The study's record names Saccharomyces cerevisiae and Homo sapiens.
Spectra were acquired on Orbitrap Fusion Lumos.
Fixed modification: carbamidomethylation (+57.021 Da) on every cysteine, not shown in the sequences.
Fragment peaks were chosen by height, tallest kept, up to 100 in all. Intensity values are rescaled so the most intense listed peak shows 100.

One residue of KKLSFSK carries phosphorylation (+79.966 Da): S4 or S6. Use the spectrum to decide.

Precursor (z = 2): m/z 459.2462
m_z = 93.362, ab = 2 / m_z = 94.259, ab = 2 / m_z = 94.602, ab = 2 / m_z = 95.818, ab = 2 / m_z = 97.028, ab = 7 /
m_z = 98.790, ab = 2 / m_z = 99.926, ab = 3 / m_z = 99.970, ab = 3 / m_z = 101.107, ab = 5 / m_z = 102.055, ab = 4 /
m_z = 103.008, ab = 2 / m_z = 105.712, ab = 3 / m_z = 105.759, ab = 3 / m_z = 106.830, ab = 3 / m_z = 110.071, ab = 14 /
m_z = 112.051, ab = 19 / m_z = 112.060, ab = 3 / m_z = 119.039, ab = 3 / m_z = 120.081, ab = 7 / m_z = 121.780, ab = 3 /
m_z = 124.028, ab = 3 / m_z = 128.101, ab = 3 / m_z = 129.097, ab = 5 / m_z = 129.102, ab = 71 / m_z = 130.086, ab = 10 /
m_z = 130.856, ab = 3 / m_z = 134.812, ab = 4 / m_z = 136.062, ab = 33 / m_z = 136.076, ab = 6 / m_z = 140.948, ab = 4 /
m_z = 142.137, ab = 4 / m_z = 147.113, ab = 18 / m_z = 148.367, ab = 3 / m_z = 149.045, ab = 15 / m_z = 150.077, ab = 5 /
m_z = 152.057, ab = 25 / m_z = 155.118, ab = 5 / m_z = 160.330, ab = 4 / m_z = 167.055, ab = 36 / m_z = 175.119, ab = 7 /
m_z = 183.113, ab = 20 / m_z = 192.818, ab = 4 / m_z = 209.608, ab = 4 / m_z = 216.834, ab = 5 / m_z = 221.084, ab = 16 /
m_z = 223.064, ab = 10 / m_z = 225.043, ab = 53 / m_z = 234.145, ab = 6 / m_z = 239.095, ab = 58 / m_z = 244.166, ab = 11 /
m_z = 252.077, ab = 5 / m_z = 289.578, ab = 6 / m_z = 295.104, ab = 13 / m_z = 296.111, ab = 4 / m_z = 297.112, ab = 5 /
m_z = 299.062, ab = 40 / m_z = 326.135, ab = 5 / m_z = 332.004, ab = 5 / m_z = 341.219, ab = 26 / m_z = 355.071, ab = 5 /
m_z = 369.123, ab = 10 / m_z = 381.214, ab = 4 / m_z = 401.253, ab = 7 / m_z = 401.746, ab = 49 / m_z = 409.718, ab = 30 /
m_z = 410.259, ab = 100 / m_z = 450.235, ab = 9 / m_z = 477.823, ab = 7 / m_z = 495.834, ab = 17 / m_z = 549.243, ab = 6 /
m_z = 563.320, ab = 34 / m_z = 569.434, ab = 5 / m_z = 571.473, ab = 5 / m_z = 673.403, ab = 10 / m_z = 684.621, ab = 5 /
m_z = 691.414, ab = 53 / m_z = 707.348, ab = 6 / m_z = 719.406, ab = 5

The modification lies on S4, hence KKLS[Phospho]FSK. The evidence from y2 at 234.145 and y3 at 381.214 fits S4 and not S6.

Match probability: 0.99
Peak identities:
101.107: a1
120.081: F immonium
129.102: y1-H2O
130.086: y1-NH3
147.113: y1
234.145: y2
381.214: y3
410.259: precursor-H3PO4++
450.235: precursor-H2O++
563.320: y5-H3PO4
673.403: b6-H3PO4
691.414: y6-H3PO4